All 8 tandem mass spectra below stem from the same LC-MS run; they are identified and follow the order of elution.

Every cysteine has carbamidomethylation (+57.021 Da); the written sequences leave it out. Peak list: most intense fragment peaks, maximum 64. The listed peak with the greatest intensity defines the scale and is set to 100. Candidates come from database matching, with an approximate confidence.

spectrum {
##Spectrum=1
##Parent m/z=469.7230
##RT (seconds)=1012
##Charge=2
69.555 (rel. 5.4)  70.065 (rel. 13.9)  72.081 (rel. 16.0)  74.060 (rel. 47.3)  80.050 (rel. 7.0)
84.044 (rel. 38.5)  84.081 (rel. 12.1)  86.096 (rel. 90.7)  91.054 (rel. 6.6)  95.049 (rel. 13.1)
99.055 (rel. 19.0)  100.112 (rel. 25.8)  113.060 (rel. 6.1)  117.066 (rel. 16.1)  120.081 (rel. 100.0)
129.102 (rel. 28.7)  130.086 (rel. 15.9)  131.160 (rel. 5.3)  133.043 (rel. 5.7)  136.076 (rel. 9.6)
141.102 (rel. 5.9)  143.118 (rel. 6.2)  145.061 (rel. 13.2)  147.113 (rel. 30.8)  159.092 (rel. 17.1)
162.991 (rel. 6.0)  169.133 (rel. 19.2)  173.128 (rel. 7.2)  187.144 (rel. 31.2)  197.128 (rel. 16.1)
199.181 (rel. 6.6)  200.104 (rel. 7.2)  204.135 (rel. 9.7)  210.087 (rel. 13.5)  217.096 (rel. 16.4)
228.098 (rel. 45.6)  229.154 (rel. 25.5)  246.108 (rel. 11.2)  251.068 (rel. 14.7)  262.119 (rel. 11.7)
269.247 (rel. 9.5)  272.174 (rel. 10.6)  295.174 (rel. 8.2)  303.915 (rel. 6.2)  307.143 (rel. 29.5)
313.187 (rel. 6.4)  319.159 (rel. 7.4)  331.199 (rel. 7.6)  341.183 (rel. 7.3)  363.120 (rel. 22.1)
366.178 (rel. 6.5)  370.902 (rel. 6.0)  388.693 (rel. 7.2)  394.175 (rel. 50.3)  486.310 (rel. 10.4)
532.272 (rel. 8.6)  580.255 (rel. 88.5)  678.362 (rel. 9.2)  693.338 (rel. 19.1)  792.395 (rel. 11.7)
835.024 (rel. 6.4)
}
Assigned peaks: {"y(1)": 147.113, "y(2)": 307.143, "y(3)": 394.175, "y(4)": 580.255, "y(5)": 693.338, "b(2)": 145.061, "b(3)": 246.108, "y(1)-H2O": 129.102, "y(1)-NH3": 130.086, "y(6)-H2O 2+": 388.693, "b(3)-H2O": 228.098, "b(4)-H2O": 341.183, "a(2)": 117.066, "Imm-T": 74.060, "Imm-K-NH3": 84.081, "Imm-L/I": 86.096, "Imm-C(cam)": 133.043, "Imm-W": 159.092}
Suggested sequence: GSTLWSCK (high, 99%)

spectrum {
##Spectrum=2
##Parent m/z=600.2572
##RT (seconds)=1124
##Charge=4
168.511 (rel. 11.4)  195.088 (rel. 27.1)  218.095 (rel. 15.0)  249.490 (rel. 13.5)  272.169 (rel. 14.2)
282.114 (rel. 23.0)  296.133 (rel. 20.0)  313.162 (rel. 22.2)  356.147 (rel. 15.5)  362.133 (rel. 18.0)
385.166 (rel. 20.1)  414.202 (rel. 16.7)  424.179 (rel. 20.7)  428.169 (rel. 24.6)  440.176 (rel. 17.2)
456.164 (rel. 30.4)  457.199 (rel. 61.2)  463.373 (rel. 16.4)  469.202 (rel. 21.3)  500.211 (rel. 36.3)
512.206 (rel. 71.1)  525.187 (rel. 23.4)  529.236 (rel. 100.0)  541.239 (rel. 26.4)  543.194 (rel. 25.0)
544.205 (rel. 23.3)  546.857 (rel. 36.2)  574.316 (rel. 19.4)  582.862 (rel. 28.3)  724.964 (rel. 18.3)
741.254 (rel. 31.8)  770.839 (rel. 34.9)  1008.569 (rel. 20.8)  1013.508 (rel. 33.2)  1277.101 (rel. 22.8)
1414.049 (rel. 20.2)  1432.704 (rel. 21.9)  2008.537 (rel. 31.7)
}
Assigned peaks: {"y(5)": 574.316, "y(12) 2+": 770.839, "b(2)": 195.088, "b(3)": 296.133, "b(4)": 456.164, "b(5)": 543.194, "b(5)-H2O": 525.187, "b(7)-H2O": 741.254, "a(4)": 428.169, "internal EYF": 440.176}
Suggested sequence: HGTCSESVM[Oxidation]DQHEYFENALK (fairly high, 90%)

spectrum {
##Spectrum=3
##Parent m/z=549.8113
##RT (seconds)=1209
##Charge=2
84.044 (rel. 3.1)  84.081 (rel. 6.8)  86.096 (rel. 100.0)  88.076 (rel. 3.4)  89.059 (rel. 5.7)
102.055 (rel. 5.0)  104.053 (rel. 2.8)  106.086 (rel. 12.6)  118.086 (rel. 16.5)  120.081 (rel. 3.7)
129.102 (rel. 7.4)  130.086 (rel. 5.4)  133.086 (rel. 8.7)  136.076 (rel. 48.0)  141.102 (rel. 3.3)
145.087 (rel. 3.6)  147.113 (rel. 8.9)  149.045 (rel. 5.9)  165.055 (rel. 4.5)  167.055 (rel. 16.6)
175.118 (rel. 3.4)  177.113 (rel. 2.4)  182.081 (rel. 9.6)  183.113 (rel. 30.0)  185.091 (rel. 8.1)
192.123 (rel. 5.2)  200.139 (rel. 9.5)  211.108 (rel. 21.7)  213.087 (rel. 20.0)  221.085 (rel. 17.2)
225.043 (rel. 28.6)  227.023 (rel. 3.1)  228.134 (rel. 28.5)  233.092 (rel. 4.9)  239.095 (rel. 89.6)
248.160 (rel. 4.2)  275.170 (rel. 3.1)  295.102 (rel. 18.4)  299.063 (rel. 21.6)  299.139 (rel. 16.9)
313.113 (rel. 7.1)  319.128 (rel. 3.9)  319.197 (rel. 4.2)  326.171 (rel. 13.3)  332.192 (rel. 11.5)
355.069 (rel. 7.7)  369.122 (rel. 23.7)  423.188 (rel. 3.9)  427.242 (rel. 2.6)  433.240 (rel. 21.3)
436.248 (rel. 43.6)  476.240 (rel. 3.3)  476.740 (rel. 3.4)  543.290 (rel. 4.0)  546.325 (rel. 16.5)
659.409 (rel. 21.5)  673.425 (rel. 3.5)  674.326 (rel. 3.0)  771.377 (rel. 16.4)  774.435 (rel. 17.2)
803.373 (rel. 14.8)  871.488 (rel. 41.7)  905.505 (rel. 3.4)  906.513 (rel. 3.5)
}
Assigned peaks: {"y(1)": 147.113, "y(3)": 275.170, "y(4)": 332.192, "y(5)": 433.240, "y(6)": 546.325, "y(7)": 659.409, "y(8)": 774.435, "y(9)": 871.488, "y(9) 2+": 436.248, "b(2)": 228.134, "y(1)-H2O": 129.102, "y(1)-NH3": 130.086, "y(9)-H2O 2+": 427.242, "b(2)-NH3": 211.108, "b(4)-NH3": 423.188, "a(2)": 200.139, "internal PDL": 326.171, "Imm-K-NH3": 84.081, "Imm-L/I": 86.096}
Suggested sequence: LNPDLLTGGAK (high, 99%)

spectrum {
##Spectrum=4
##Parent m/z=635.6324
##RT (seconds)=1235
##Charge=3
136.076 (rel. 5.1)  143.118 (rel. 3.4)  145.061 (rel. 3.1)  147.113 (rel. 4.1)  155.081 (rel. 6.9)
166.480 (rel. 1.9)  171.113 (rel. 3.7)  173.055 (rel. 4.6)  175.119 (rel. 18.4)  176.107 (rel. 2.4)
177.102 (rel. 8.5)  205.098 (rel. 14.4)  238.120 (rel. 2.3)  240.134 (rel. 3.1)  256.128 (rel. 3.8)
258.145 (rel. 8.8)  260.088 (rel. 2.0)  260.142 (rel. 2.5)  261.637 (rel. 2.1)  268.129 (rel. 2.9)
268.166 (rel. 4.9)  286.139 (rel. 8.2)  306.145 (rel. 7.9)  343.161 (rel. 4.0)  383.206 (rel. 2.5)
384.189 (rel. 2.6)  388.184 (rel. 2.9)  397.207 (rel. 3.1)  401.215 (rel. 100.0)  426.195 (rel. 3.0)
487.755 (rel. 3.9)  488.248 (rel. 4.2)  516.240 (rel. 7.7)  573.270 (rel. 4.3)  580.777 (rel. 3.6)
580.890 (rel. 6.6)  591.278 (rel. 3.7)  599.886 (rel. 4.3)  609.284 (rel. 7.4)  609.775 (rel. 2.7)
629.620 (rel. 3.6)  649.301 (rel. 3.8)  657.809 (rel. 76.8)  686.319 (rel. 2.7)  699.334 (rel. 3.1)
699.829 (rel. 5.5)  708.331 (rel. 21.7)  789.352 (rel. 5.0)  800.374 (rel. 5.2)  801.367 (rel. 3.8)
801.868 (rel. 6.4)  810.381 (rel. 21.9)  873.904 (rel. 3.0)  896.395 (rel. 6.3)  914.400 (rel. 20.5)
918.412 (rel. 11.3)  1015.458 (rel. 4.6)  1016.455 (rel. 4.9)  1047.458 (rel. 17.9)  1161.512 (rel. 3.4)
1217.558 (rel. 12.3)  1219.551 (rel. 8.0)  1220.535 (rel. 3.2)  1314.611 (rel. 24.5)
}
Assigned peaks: {"y(1)": 175.119, "y(3)": 401.215, "y(4)": 516.240, "y(7)": 918.412, "y(8)": 1047.458, "y(9) 2+": 580.777, "y(10)": 1217.558, "y(10) 2+": 609.284, "y(11)": 1314.611, "y(11) 2+": 657.809, "y(12) 2+": 708.331, "y(14) 2+": 810.381, "b(2)": 173.055, "b(3)": 286.139, "b(4)": 343.161, "b(6)": 591.278, "b(15) 2+": 801.367, "y(3)-H2O": 383.206, "y(3)-NH3": 384.189, "y(11)-NH3 2+": 649.301, "y(12)-H2O 2+": 699.334, "y(14)-NH3 2+": 801.868, "b(3)-H2O": 268.129, "b(6)-H2O": 573.270, "b(13)-H2O 2+": 686.319, "a(2)": 145.061, "a(3)": 258.145, "internal GI-CO": 143.118, "internal PG": 155.081, "internal GI": 171.113, "internal GF-CO": 177.102, "internal GF": 205.098, "internal TPG-H2O": 238.120, "internal TPG": 256.128, "internal PGI": 268.166, "internal GFT": 306.145, "internal PGIE": 397.207}
Suggested sequence: DGIGFTPGIECNKDPER (high, 99%)

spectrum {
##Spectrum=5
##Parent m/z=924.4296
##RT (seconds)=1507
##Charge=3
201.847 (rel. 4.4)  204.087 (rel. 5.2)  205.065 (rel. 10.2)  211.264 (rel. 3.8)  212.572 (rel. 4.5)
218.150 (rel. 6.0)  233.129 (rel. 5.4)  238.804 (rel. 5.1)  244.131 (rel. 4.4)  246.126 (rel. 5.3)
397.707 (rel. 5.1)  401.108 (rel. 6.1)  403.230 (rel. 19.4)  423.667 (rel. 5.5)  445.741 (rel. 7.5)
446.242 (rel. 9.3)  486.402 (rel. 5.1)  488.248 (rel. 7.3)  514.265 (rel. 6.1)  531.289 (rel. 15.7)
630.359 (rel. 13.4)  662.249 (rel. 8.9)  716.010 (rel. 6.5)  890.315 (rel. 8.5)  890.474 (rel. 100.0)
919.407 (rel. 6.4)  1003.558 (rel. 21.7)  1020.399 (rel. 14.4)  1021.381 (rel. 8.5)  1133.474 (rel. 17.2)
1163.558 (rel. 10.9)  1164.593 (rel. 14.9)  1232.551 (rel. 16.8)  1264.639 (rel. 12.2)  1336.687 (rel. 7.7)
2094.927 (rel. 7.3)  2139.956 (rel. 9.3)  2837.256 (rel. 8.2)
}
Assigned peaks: {"y(2)": 218.150, "y(4)": 403.230, "y(5)": 531.289, "y(6)": 630.359, "y(8)": 890.474, "y(8) 2+": 445.741, "y(9)": 1003.558, "y(11)": 1264.639, "b(2)": 244.131, "b(5)": 662.249, "b(8)": 1020.399, "b(9)": 1133.474, "b(10)": 1232.551, "y(5)-NH3": 514.265, "internal GM[Oxidation]": 205.065, "internal PYVQ": 488.248}
Suggested sequence: DKEECTEQLVGM[Oxidation]ATCLPYVQGQAK (high, 99%)

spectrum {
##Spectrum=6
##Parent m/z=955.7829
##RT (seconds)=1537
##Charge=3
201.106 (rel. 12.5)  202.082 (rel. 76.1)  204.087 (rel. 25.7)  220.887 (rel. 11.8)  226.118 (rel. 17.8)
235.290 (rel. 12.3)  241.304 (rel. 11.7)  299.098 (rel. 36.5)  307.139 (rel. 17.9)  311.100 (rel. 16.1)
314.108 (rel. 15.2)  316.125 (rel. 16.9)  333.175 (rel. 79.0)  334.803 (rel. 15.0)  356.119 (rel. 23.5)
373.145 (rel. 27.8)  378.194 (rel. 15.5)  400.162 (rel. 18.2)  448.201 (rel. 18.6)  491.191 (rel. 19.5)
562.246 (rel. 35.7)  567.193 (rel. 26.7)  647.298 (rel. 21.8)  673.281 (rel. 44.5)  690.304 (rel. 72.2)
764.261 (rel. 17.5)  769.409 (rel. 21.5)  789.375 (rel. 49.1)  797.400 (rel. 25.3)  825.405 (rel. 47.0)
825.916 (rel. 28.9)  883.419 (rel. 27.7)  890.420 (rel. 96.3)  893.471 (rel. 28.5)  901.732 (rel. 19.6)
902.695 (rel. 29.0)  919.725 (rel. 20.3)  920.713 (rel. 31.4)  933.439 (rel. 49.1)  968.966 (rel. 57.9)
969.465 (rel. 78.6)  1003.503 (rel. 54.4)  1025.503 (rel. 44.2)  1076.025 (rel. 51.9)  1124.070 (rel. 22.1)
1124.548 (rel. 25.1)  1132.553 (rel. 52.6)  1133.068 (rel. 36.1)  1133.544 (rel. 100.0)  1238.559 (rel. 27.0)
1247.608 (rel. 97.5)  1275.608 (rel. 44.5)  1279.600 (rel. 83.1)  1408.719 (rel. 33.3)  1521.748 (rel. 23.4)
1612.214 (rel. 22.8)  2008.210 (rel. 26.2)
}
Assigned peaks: {"y(3)": 333.175, "y(4)": 448.201, "y(5)": 562.246, "y(6)": 690.304, "y(7)": 789.375, "y(8)": 890.420, "y(9)": 1003.503, "y(10)": 1132.553, "y(11)": 1279.600, "y(13)": 1521.748, "y(15) 2+": 825.405, "y(17) 2+": 933.439, "y(18) 2+": 968.966, "y(19) 2+": 1025.503, "y(20) 2+": 1076.025, "y(21) 2+": 1133.068, "y(24) 2+": 1275.608, "b(2)": 202.082, "b(3)": 316.125, "b(4)": 373.145, "y(6)-NH3": 673.281, "y(21)-NH3 2+": 1124.548, "b(3)-NH3": 299.098, "b(4)-NH3": 356.119, "internal NGPM": 400.162, "y(18) 2+ isotope": 969.465}
Suggested sequence: SNNGPMNTLATDGANKFELTVQNDGEK (high, 99%)

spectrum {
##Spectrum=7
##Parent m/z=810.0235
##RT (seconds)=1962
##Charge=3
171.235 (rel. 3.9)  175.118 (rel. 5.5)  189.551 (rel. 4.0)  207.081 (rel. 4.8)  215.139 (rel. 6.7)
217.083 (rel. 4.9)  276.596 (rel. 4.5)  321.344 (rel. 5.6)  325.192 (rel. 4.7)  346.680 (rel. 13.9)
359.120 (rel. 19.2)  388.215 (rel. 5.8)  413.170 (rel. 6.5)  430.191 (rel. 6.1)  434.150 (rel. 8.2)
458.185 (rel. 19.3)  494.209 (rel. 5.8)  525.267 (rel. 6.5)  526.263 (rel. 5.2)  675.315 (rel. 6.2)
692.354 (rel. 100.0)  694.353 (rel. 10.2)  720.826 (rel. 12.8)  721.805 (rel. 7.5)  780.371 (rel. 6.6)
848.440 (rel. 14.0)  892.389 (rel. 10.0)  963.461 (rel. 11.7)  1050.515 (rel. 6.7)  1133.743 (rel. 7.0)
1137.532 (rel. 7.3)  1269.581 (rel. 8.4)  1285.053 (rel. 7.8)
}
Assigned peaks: {"y(1)": 175.118, "y(5)": 692.354, "y(5) 2+": 346.680, "y(7)": 848.440, "y(8)": 963.461, "y(9)": 1050.515, "y(10)": 1137.532, "b(4)": 359.120, "b(5)": 458.185, "a(5)": 430.191}
Suggested sequence: DGADVIDCSVQMSSDGVPFCLR (fairly high, 90%)

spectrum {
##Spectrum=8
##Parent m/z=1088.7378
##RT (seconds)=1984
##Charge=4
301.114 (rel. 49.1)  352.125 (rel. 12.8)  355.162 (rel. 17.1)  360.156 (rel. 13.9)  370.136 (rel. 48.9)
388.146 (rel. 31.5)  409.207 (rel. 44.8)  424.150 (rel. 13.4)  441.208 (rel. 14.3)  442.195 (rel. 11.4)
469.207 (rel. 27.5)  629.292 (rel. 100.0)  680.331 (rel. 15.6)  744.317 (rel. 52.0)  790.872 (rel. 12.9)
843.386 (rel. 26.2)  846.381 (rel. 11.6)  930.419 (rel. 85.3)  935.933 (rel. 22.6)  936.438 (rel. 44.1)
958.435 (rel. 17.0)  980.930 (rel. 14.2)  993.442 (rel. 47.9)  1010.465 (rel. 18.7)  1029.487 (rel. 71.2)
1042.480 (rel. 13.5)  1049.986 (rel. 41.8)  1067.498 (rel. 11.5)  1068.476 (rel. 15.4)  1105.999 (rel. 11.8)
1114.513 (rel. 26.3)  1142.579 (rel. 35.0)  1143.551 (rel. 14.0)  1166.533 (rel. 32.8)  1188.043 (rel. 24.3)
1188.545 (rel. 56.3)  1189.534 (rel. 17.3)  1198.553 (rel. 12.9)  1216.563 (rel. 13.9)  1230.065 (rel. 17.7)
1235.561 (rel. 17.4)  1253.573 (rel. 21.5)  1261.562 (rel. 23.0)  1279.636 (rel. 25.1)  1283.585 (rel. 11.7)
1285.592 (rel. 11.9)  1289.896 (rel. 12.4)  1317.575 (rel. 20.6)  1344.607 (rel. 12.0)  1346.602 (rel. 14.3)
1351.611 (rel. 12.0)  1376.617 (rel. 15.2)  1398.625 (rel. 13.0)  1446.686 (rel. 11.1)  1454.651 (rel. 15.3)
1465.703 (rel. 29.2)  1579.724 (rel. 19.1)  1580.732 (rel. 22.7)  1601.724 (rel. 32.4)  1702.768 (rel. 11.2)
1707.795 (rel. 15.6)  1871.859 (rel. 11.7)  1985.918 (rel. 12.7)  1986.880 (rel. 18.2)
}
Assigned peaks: {"y(3)": 409.207, "y(5)": 629.292, "y(6)": 744.317, "y(7)": 843.386, "y(8)": 930.419, "y(9)": 1029.487, "y(10)": 1142.579, "y(11)": 1279.636, "y(13)": 1465.703, "y(14)": 1579.724, "y(15)": 1707.795, "y(16) 2+": 935.933, "y(17) 2+": 993.442, "y(18) 2+": 1049.986, "y(19) 2+": 1114.513, "y(20) 2+": 1188.043, "y(21) 2+": 1261.562, "b(3)": 301.114, "b(4)": 388.146, "b(10)": 1010.465, "b(12)": 1166.533, "b(13)": 1253.573, "b(16)": 1454.651, "b(17)": 1601.724, "b(18)": 1702.768, "y(19)-NH3 2+": 1105.999, "b(4)-H2O": 370.136, "b(5)-H2O": 469.207, "b(13)-H2O": 1235.561, "b(20)-NH3 2+": 980.930, "internal M[Oxidation]FE": 424.150, "y(16) 2+ isotope": 936.438, "y(20) 2+ isotope": 1188.545, "y(14) isotope": 1580.732}
Suggested sequence: DGQSVEGSIHGVSGSGFTQM[Oxidation]FEIDYQNGEHIVSVDGYFDK (high, 99%)

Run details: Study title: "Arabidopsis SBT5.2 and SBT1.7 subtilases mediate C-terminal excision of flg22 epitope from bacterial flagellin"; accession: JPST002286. Sample details: organism: Arabidopsis thaliana; strain: Columbia; material: native 2D gel piece of submerged culture medium; genotype: wild type; medium: B5 liquid medium with 1% sucrose; extract: in-gel Lys-C/trypsin digest. For digestion, trypsin was used. Mass spectrometer: Q Exactive. Fragmentation method: HCD.